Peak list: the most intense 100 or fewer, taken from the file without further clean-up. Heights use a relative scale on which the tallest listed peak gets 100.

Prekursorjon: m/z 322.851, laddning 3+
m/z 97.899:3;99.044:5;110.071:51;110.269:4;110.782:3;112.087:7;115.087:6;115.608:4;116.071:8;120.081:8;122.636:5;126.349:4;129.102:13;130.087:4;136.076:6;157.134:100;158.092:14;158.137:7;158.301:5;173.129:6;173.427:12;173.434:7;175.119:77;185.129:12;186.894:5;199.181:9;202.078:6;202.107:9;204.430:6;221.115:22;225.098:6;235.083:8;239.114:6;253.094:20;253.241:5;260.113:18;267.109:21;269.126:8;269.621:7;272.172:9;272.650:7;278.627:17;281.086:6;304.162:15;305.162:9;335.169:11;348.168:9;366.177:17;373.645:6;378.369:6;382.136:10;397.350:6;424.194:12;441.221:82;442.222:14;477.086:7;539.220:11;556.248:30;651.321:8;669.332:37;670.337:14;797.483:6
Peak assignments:
110.071	imm(H)
112.087	imm(R-NH3)
157.134	a2
158.092	y1-NH3
158.137	a2 iso1
175.119	y1
185.129	b2
221.115	y3 2+
225.098	internal DH-CO
239.114	internal HE-CO
253.094	internal DH
267.109	internal HE
269.621	y4-H2O 2+
278.627	y4 2+
304.162	y2
335.169	y5 2+
366.177	internal IDH
382.136	internal DHE
424.194	y3-NH3
441.221	y3
442.222	y3 iso1
539.220	y4-NH3
556.248	y4
651.321	y5-H2O
669.332	y5
670.337	y5 iso1
First choice: IAIIDHER 0.50; else IAILDHER 0.50
I/L variants: identical fragment masses.

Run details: Digestion was done with trypsin. Acquisition details: instrument Orbitrap Fusion, fragmentation HCD.